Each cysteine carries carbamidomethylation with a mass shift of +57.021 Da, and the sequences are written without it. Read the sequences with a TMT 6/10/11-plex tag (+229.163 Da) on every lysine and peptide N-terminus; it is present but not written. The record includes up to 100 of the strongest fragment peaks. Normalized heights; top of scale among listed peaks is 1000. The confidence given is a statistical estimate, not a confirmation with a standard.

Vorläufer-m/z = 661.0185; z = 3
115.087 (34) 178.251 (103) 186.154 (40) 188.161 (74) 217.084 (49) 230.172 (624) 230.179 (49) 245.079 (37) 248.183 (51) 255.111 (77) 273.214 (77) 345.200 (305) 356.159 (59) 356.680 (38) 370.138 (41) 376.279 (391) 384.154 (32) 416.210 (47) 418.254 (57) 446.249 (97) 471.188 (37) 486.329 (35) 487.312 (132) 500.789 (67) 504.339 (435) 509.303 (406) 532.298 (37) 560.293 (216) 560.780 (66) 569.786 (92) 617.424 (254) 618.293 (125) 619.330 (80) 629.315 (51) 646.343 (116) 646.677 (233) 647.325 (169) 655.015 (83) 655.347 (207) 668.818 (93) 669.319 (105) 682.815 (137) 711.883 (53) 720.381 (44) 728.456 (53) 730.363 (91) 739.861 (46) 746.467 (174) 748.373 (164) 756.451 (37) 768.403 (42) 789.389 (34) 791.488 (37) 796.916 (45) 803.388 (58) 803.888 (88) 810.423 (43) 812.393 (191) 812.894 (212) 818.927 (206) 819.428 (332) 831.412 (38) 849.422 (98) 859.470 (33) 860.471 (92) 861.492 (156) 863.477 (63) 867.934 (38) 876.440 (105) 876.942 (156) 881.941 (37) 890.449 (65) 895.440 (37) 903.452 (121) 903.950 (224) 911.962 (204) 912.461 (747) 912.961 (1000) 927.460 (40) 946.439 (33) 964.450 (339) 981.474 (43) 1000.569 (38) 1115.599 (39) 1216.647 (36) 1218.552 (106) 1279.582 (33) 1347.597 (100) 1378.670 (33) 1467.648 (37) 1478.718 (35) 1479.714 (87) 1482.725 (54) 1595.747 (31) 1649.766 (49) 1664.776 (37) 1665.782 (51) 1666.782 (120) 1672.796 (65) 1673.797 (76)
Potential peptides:
* DTNSTTDRDEIQK: 99%
PTMs: only the fixed ones
Elemental formula: C75[13C]8H139N21[15N]2O32
Calculated mass: 1980.0166 Da
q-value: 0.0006
From protein: Flagellin (Dhaf_4189, B8FTV4)
Neutral mass: 1980.034 Da
Order taken from the database: none
Ions assigned:
- TD internal, 217.084
- whole tag, 230.172
- DE internal, 245.079
- b1, 345.200
- y1, 376.279
- a2, 418.254
- b2, 446.249
- y2-H2O, 486.329
- y2-NH3, 487.312
- y6-NH3^2+, 500.789
- y2, 504.339
- y6^2+, 509.303
- a3, 532.298
- b3, 560.293
- b8^2+, 560.780
- y3, 617.424
- b9^2+, 618.293
- a4, 619.330
- b4-H2O, 629.315
- b4, 647.325
- p-H2O^3+, 655.015
- p-NH3^3+, 655.347
- b10^2+, 682.815
- a5, 720.381
- y4-H2O, 728.456
- b5-H2O, 730.363
- y4, 746.467
- b5, 748.373
- y11^2+, 768.403
- b12^2+, 803.388
- b12^2+ isotope, 803.888
- y12^2+, 818.927
- y12^2+ isotope, 819.428
- b6-H2O, 831.412
- b6, 849.422
- y5, 861.492
- b7-H2O, 946.439
- b7, 964.450
- y6-NH3, 1000.569
- y7-NH3, 1115.599
- y8-NH3, 1216.647
- b9-NH3, 1218.552
- b10-NH3, 1347.597

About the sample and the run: This sample is of Desulfitobacterium hafniense DCB-2 origin. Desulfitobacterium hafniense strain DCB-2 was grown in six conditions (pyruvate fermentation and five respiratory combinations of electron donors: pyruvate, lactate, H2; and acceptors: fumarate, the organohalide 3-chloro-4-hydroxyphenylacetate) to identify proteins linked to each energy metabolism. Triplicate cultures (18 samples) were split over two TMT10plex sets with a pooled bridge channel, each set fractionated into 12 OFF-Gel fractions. Sample details: strain: DCB-2; material: cells; extract: OFF-Gel peptide fraction; fraction: 01. Protease: trypsin. The fragmentation method was HCD, and the measurements were made on Orbitrap Fusion Lumos.